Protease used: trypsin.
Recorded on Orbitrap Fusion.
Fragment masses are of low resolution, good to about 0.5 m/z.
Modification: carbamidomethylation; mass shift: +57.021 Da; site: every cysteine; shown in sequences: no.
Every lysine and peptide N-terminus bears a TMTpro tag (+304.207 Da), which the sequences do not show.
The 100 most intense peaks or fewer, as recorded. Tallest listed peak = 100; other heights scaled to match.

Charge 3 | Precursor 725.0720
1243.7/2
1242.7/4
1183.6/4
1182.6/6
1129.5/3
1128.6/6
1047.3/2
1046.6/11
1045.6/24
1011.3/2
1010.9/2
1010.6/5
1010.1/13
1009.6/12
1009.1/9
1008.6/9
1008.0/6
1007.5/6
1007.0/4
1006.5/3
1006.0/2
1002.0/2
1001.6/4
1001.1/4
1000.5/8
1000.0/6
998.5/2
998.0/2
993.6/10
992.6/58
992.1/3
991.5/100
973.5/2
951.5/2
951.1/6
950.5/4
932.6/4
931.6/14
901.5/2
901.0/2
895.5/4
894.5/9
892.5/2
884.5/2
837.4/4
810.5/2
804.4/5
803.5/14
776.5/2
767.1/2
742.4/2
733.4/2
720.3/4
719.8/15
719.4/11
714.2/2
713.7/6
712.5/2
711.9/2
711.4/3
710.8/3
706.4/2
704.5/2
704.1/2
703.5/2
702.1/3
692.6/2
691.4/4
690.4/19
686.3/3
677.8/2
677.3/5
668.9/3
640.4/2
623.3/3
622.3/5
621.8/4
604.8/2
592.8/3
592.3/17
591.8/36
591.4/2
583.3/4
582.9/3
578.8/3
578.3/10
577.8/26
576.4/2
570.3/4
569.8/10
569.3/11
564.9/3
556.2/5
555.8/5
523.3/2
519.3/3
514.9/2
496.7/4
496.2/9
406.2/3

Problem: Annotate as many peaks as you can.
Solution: [(991.5, "y9"), (591.8, "b8^2+"), (1045.6, "b7"), (690.4, "b4"), (803.5, "b5"), (931.6, "b6"), (719.4, "p-18^3+"), (1046.6, "b7 isotope"), (894.5, "y8"), (496.2, "y9^2+"), (1000.5, "b16^2+"), (1182.6, "b8"), (1128.6, "y10"), (804.4, "b5 isotope"), (837.4, "y7"), (895.5, "y8 isotope"), (932.6, "b6 isotope"), (691.4, "b4 isotope"), (950.5, "b15^2+"), (1183.6, "b8 isotope"), (1242.7, "y11"), (1129.5, "y10 isotope"), (668.9, "b10^2+"), (564.9, "y10^2+"), (406.2, "b1"), (1243.7, "y11 isotope"), (640.4, "b9^2+"), (706.4, "y6-18"), (576.4, "b3")]

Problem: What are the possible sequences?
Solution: TLGNIQNHPGLTSYVVR - 0.99

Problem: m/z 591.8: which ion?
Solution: m/z: 591.8 | Ion: b8^2+ | Description: the first 8 residues (TLGNIQNH), charge 2+

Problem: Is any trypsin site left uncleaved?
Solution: No site was missed.

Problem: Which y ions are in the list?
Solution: y7, y8, y9, y10 and y11.

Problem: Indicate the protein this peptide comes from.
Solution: Lipocalin 2 (LCN2, H9H4D4), residues 152 to 168; the same sequence is also encoded elsewhere (other genes: 1).